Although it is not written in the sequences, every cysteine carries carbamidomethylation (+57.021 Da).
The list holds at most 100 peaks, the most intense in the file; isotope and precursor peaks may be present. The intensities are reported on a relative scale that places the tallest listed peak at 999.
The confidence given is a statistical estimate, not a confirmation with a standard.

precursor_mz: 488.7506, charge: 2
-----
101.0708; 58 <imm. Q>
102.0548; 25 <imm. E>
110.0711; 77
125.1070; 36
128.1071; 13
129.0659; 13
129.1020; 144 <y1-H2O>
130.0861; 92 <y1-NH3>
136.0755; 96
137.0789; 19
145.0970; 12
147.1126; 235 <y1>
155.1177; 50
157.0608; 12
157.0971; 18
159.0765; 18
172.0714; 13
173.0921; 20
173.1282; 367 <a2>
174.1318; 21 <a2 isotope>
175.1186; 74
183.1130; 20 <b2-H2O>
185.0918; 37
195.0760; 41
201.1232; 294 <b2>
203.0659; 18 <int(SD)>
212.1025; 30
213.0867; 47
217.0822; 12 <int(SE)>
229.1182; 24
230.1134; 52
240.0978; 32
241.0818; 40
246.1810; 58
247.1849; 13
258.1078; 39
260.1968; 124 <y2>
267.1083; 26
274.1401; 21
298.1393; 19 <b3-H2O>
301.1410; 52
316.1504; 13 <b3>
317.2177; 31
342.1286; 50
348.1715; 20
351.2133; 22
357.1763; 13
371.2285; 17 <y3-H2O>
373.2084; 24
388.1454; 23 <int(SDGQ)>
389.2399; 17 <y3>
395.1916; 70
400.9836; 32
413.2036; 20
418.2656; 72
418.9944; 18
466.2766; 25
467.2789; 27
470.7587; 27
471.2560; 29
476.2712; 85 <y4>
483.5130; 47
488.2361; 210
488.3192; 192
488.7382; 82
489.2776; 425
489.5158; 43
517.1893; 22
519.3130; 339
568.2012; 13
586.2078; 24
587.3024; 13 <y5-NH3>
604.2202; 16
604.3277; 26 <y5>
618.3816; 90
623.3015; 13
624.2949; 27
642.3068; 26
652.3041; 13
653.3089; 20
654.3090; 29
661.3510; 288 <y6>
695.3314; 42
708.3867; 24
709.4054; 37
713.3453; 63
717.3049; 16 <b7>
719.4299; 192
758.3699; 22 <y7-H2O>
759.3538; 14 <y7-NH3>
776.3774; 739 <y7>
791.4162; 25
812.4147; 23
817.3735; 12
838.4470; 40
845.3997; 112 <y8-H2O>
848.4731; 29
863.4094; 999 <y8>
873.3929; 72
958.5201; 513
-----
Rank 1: LSDGQSELK [99%]
Modified residues: none | Elemental formula: C40H69N11O17 | Explained intensity: 48% | Bond coverage: 8 of 8 | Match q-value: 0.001 | Precursor neutral mass: 975.487 Da

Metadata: Origin (species): Nicotiana benthamiana. The digest was prepared with trypsin. Fragment m/z values are singly charged equivalents where a charge could be assigned, and as recorded otherwise.